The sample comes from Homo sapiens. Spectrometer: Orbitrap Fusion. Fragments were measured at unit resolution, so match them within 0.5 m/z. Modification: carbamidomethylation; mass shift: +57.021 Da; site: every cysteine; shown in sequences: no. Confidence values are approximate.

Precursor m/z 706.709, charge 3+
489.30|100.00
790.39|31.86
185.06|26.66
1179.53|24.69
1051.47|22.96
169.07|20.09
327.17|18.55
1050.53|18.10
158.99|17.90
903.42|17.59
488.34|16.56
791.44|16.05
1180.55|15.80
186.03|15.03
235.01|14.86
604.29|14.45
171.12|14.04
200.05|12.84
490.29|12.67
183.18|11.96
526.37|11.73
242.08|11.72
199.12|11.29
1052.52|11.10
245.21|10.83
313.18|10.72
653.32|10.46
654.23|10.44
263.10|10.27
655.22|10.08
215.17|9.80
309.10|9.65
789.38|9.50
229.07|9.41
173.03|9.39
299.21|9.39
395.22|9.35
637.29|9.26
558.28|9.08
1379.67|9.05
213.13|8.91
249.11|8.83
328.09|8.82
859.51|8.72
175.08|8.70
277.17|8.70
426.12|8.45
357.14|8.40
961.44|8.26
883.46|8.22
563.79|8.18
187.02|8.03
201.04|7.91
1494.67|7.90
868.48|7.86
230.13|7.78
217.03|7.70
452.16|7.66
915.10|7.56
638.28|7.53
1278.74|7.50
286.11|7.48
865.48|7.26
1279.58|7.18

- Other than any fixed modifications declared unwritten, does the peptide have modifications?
  Yes, as follows: a heavy SILAC label on K17 and a heavy SILAC label on R18.

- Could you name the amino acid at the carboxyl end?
  Arginine, symbol R.

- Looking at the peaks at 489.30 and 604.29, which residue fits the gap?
  The residue mass of aspartate (D) is 115.03, which matches the gap of 114.99.

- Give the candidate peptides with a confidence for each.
  * ANPTQLNTVEFLWDPAK[+8.0142]R[+10.0083], probability 99%

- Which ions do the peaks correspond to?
  imm(W) (158.99) | b2-17 (169.07) | y1 (185.06) | y4^2+ (245.21) | y7^2+ (452.16) | y4 (489.30) | y4 isotope (490.29) | y5 (604.29) | y6 (790.39) | y6 isotope (791.44) | y7 (903.42) | y8 (1050.53) | b10-17 (1051.47) | b10-17 isotope (1052.52) | y9 (1179.53) | y9 isotope (1180.55) | y10 (1278.74) | y10 isotope (1279.58) | y11 (1379.67)

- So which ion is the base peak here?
  Ion y4 is the peak at m/z 489.30: the last 4 residues (PAKR), charge 1+.

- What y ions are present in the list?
  y1, y4, y5, y6, y7, y8, y9, y10 and y11.

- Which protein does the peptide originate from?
  Alpha-globin transcription factor CP2 (TFCP2, Q12800), residues 165 to 182.